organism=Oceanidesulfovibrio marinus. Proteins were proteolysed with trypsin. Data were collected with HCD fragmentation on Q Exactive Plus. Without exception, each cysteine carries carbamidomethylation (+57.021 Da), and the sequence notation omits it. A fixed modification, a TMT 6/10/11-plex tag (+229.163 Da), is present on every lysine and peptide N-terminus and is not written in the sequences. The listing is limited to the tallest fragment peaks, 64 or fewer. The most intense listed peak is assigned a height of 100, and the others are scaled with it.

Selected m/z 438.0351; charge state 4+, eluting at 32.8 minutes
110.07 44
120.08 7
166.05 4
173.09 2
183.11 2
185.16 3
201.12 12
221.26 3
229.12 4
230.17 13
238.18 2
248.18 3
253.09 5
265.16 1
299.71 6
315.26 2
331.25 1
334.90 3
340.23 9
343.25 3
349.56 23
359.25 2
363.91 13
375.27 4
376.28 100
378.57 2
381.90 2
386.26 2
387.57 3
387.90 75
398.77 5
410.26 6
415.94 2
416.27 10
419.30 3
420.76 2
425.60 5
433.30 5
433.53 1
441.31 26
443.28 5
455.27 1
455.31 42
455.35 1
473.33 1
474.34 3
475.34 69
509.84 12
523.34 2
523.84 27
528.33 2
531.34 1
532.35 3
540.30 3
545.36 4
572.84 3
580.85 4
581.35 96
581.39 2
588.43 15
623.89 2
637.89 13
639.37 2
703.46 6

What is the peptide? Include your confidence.
IVRPTLHDLVK
Estimated probability: 99%

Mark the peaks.
110.07: imm. H
201.12: int DL-CO
229.12: int DL
230.17: whole tag
238.18: y2++
253.09: int HD
299.71: b3++
315.26: a1
343.25: b1
349.56: b7+++
359.25: y1-NH3
376.28: y1
387.90: b8+++
398.77: b5++
420.76: y5++
425.60: b9+++
433.53: prec-H2O++++
455.31: b6++
475.34: y2
523.84: b7++
572.84: b8-NH3++
581.35: b8++
588.43: y3
637.89: b9++
703.46: y4

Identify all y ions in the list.
y1, y2, y3, y4 and y5.